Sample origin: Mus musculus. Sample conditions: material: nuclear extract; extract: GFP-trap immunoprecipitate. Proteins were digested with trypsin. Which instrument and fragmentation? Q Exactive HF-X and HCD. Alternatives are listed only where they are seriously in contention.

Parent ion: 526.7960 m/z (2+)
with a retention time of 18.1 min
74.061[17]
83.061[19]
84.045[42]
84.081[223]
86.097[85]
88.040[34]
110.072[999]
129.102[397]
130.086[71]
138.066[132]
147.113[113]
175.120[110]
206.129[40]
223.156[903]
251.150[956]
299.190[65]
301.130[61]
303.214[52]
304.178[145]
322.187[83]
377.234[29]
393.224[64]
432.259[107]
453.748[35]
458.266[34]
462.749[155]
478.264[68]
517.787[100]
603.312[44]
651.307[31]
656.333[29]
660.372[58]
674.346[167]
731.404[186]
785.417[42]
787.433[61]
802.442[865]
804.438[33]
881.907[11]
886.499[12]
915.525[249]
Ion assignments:
imm(E-H2O)	84.045
imm(K-NH3)	84.081
imm(L/I)	86.097
imm(H)	110.072
y1-H2O	129.102
y1-NH3	130.086
y1	147.113
a2	223.156
b2	251.150
y2	303.214
b3-H2O	304.178
b3	322.187
b4	393.224
y3	432.259
b8 2+	453.748
y8 2+	458.266
parent-H2O 2+	517.787
y5	660.372
y6	731.404
y7-NH3	785.417
y7	802.442
y8	915.525
Shortlist:
  HLAAVEERK, probability 0.99
PTMs: none | Formula: C45H77N15O14 | Monoisotopic mass: 1051.5774 Da | Precursor mass error: +0.0 ppm | Intensity explained: 84% | Bonds covered: 7 of 8 | Neutral mass: 1051.577 Da